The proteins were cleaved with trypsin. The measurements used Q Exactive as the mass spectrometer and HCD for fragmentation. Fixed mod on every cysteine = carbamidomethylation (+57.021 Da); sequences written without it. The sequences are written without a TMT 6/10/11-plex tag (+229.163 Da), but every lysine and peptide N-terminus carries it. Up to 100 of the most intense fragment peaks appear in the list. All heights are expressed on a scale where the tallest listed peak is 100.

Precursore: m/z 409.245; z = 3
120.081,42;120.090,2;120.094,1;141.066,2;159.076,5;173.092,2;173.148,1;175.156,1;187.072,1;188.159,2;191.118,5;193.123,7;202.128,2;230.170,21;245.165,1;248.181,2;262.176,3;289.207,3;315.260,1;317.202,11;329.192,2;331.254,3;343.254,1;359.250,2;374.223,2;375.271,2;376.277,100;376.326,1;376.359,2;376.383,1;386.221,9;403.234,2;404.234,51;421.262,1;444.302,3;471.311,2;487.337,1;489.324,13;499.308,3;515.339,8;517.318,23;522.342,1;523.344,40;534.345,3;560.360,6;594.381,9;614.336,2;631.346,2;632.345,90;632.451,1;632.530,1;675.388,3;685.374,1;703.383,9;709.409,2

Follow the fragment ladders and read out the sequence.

For precursor m/z 409.245 and charge 3+: neutral mass 1224.713 Da.

y series (read from the C-terminus; start 19.018, water plus a proton):
y1 376.277: +357.259 = K(+229.16)
y2 523.344: +147.067 = F
y3 594.381: +71.037 = A
y4 709.409: +115.028 = D
From the end of the y ladder to the whole peptide (MH+): 516.31 = a gap (could be M + R, after taking off the terminal +229.16, in either order)

From the N-terminus, the b series, with one proton (1.007) as its origin:
b1 317.202: +316.195 = S with the terminal +229.16
b2 404.234: +87.032 = S
b3 517.318: +113.084 = L/I
b4 632.345: +115.027 = D
b5 703.383: +71.038 = A
Taking water and the last b ion from MH+ leaves 504.33 = a gap (could be F + K(+229.16), in either order)

SSLDAFK is the matched peptide, and its calculated mass is 1224.712 Da. Caveat: nothing in these steps tells L from I.

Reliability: 0.99
Explained peaks: 376.28 y1, 632.35 b4, 404.23 b2, 120.08 immonium F, 523.34 y2, 517.32 b3, 230.17 tag ion, 489.32 a3, 317.20 b1, 594.38 y3, 703.38 b5, 386.22 b2-H2O, 159.08 internal DA-CO, 262.18 y2++, 289.21 a1, 675.39 a5, 499.31 b3-H2O, 709.41 y4, 359.25 y1-NH3, 614.34 b4-H2O, 685.37 b5-H2O, 187.07 internal DA